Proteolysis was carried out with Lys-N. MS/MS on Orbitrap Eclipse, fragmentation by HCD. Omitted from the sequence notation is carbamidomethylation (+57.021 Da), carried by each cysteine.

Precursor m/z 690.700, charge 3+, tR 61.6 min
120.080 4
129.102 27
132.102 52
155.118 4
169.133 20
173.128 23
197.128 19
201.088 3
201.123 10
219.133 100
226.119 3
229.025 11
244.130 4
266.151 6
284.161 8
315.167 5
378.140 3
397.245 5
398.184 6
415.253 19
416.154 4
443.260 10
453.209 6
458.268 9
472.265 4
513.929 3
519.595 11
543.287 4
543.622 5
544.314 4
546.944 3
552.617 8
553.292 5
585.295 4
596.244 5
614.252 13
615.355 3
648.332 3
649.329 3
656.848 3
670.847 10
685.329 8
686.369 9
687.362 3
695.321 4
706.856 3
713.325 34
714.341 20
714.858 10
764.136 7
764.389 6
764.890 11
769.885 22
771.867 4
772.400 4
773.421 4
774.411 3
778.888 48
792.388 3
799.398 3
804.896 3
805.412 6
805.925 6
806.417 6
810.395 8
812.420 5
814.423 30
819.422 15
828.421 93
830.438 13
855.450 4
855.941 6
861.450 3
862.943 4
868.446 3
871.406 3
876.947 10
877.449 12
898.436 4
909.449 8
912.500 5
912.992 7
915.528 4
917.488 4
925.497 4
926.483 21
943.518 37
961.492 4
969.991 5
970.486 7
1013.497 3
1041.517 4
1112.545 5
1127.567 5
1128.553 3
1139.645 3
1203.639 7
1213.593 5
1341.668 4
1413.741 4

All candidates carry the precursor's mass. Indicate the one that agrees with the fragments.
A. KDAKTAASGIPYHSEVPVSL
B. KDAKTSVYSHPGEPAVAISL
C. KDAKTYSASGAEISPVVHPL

Which one? A, KDAKTAASGIPYHSEVPVSL. Matched b and y ions by option: 21 for A, 10 for B and 7 for C.

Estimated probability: 99%
Peak annotations:
132.102	y1
219.133	y2
415.253	y4
1127.567	y10
814.423	y16++
244.130	b2
315.167	b3
443.260	b4
544.314	b5
615.355	b6
773.421	b8
830.438	b9
943.518	b10
472.265	b10++
1203.639	b12
670.847	b13++
778.888	b15++
828.421	b16++
876.947	b17++
926.483	b18++
969.991	b19++
201.123	y2-H2O
397.245	y4-H2O
805.412	y16-H2O++
226.119	b2-H2O
812.420	b9-H2O
925.497	b10-H2O
769.885	b15-H2O++
819.422	b16-H2O++
868.446	b17-NH3++
917.488	b18-H2O++
961.492	b19-NH3++
915.528	a10
169.133	int. VP-CO
197.128	int. VP
266.151	int. PVS-H2O
284.161	int. PVS
398.184	int. PYH
453.209	int. HSEV
713.325	int. PYHSEV
877.449	b17++ iso1
970.486	b19++ iso1